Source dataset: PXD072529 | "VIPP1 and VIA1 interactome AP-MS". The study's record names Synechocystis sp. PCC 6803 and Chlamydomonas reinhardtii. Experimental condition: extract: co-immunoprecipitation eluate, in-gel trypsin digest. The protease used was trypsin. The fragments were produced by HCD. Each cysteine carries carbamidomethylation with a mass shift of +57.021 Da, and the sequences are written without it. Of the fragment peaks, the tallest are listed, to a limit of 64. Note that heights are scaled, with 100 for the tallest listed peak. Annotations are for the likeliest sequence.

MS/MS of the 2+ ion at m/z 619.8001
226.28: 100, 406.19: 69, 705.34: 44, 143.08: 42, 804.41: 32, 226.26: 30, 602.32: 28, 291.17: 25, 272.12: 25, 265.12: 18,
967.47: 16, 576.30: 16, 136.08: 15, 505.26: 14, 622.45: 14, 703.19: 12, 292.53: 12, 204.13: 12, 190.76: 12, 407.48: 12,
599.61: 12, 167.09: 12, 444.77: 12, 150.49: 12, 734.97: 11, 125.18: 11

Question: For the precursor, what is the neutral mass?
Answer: A neutral mass of 1237.586 Da follows from (m/z − 1.00728) × 2.

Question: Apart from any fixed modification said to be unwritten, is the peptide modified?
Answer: The answer is yes: deamidation on N9.

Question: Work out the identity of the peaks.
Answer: 204.13 (y2 +GK), 291.17 (y3 +S), 406.19 (y4 +N(deam)), 505.26 (y5 +V), 576.30 (y6 +A), 705.34 (y7 +E), 804.41 (y8 +V), 967.47 (y9 +Y), 143.08 (b2 +AA), 272.12 (b3 +E), 136.08 (immonium Y)

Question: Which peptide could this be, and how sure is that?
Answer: AAEYVEAVN(deam)SGK (confidence 99%)

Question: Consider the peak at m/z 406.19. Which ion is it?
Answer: The ion observed at m/z 406.19 is y4. It represents the last 4 residues (NSGK), charge 1+.

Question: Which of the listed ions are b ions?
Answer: b2 and b3.

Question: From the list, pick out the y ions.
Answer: y2, y3, y4, y5, y6, y7, y8 and y9.

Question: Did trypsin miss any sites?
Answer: No site was missed.